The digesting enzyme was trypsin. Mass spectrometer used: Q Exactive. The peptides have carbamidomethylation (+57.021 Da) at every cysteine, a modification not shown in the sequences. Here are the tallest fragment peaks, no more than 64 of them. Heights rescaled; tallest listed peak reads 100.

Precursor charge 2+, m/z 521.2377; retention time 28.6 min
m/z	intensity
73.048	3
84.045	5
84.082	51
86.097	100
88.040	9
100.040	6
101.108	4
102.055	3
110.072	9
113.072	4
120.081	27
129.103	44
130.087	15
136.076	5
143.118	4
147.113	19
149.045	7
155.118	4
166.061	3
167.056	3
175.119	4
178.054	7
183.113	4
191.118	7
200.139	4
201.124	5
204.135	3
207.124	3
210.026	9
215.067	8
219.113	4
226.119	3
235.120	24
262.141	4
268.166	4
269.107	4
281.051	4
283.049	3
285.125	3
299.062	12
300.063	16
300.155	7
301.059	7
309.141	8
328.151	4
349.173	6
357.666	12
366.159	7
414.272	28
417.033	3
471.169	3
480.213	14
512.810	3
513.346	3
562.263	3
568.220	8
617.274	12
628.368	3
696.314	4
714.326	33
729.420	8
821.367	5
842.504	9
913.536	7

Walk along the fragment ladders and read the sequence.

The 2+ precursor at m/z 521.2377 corresponds to a neutral mass of 1040.461 Da.

y ions read from the C-terminal end; the starting point is water plus a proton (19.018):
y1 147.113: +128.095 = K
y2 262.141: +115.028 = D
y3 349.173: +87.032 = S
y4 480.213: +131.040 = M
y5 617.274: +137.061 = H
y6 714.326: +97.052 = P
Interval from the last y ion to the full peptide (MH+): 327.14 = a gap (residues unknown)

b ladder from the N-terminus, baseline proton = 1.007:
b1 100.040: +99.033 = G with the terminal +42.01
b2 215.067: +115.027 = D
b3 328.151: +113.084 = L/I
b5 562.263: +234.112 = a gap that could be A + Y, or F + S, or H + P

Result: [Acetyl]-GDLPHMSDK, 1040.460 Da (calculated). Telling L from I takes more than these masses.

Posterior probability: 99%
Fragment ions: 86.097 immonium L/I; 84.082 immonium K-NH3; 129.103 y1-H2O; 714.326 y6; 235.120 internal PH; 147.113 y1; 130.087 y1-NH3; 480.213 y4; 617.274 y5; 357.666 y6^2+; 88.040 immonium D; 110.072 immonium H; 568.220 internal PHMSD; 215.067 b2; 309.141 y5^2+; 366.159 internal PHM; 300.155 a3; 100.040 b1; 349.173 y3; 696.314 y6-H2O; 101.108 immonium K; 328.151 b3; 262.141 y2; 269.107 internal HM; 207.124 internal PH-CO; 471.169 internal HMSD; 562.263 b5